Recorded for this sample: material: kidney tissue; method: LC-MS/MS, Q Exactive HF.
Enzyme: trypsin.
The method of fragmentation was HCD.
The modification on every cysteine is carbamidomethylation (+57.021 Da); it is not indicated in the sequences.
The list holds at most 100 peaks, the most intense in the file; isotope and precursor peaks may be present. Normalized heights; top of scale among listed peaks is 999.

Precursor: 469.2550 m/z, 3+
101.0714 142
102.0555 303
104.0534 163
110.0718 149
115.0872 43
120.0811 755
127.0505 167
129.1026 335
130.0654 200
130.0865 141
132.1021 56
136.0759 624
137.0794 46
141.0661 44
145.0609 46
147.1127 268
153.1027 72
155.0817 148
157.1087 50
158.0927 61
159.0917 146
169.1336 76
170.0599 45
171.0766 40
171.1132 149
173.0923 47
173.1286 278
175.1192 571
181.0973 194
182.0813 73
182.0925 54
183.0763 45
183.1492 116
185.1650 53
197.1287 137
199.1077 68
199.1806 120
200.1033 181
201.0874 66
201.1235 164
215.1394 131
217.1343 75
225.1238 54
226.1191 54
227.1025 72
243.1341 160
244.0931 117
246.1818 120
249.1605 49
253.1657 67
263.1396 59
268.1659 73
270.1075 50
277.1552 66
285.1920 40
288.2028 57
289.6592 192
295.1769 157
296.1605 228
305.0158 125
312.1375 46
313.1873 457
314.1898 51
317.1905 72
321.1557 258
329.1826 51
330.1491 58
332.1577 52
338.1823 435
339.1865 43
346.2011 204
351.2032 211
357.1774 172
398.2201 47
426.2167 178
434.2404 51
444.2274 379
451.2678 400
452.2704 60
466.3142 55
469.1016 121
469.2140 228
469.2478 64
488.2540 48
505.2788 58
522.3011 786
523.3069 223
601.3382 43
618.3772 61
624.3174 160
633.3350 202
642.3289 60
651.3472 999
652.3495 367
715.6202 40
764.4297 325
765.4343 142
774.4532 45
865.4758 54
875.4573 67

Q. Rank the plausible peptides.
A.
- QALMPTLEALYR (confidence 99%)

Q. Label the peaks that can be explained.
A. y1 = 175.1192, y2 = 338.1823, y3 = 451.2678, y4 = 522.3011, y5 = 651.3472, y6 = 764.4297, y7 = 865.4758, b2 = 200.1033, b3 = 313.1873, b4 = 444.2274, b6 = 642.3289, y1-H2O = 157.1087, y1-NH3 = 158.0927, y2-NH3 = 321.1557, y3-NH3 = 434.2404, y4-NH3 = 505.2788, y5-H2O = 633.3350, b2-H2O = 182.0925, b2-NH3 = 183.0763, b3-H2O = 295.1769, b3-NH3 = 296.1605, b4-H2O = 426.2167, b6-H2O = 624.3174, a1 = 101.0714, a3 = 285.1920, internal PT-CO = 171.1132, internal EA-CO = 173.0923, internal PT-H2O = 181.0973, internal TL-H2O = 197.1287, internal PT = 199.1077, internal EA = 201.0874, internal TL = 215.1394, internal LE-H2O = 225.1238, internal LE = 243.1341, internal LY-CO = 249.1605, internal LY = 277.1552, internal MPT-H2O = 312.1375, internal MPT = 330.1491, E immonium = 102.0555, M immonium = 104.0534, Y immonium = 136.0759, Y immonium isotope = 137.0794, b3 isotope = 314.1898, y2 isotope = 339.1865, y3 isotope = 452.2704, y4 isotope = 523.3069, y5 isotope = 652.3495, y6 isotope = 765.4343

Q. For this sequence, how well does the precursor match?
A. Calc. m/z 469.2551, error -0.2 ppm.